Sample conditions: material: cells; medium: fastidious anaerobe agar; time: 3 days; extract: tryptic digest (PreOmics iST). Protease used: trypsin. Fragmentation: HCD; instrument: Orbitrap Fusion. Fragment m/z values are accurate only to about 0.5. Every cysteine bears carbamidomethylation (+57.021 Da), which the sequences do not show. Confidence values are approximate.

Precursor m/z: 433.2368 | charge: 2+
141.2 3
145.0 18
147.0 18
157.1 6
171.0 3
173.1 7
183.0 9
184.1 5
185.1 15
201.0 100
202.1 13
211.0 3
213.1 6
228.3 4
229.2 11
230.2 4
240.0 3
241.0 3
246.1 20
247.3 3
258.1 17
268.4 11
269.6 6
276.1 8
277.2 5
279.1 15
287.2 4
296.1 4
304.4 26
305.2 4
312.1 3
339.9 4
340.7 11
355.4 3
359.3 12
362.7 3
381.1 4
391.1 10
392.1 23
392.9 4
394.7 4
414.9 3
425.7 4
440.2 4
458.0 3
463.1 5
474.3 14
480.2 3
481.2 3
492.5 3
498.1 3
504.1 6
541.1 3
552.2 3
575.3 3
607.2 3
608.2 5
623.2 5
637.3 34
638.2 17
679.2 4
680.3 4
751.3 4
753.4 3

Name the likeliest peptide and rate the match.
1) DLYDIVK, 0.99

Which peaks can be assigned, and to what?
201.0 = a2; 637.3 = y5; 392.1 = b3; 246.1 = y2; 147.0 = y1; 638.2 = y5+i; 474.3 = y4; 359.3 = y3; 229.2 = b2 or y2-NH3; 392.9 = b3+i; 211.0 = b2-H2O

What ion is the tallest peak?
m/z 201.0 is a2: the first 2 residues (DL), charge 1+, minus CO.

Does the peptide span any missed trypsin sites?
It has none.

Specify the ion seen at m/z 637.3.
The peak at m/z 637.3 comes from y5, that is, the last 5 residues (YDIVK), charge 1+.